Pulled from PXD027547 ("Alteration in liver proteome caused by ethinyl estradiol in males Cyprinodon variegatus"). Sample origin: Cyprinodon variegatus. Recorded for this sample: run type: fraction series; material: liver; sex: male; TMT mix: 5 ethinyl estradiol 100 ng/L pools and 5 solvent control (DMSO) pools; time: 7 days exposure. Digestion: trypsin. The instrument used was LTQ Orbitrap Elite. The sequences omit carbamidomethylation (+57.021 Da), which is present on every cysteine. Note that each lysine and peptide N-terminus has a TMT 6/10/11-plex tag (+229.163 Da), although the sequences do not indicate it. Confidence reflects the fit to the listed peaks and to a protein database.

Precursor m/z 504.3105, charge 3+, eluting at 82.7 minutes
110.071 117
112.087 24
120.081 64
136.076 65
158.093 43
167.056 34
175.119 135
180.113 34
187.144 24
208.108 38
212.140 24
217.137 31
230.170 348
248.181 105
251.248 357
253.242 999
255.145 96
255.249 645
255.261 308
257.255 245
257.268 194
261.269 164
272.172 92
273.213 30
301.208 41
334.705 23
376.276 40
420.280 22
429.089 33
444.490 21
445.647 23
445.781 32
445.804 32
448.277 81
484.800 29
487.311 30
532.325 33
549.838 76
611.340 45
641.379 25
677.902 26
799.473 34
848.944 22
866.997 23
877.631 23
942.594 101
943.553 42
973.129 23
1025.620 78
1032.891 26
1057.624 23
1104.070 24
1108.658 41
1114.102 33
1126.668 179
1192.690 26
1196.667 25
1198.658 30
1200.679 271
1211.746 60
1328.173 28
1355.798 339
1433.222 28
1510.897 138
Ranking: {"AFYKGTIPR": "almost certain"}
Chemical formula: C66[13C]8H117N15[15N]2O16; Error: +1.5 ppm; Backbone bonds with an ion: 8 of 8; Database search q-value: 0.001; Taxon: Cyprinodon variegatus; Precursor neutral mass: 1509.910 Da; Stretches of unproven order: none
Fragment matches: 112.087 R-NH3 immonium, 120.081 F immonium, 136.076 Y immonium, 158.093 y1-NH3, 175.119 y1, 230.170 whole tag, 255.145 y2-NH3, 272.172 y2, 273.213 a1, 301.208 b1, 420.280 a2, 448.277 b2, 484.800 b4 2+, 532.325 y7 2+, 611.340 b3, 1025.620 b5, 1108.658 b6-H2O, 1126.668 b6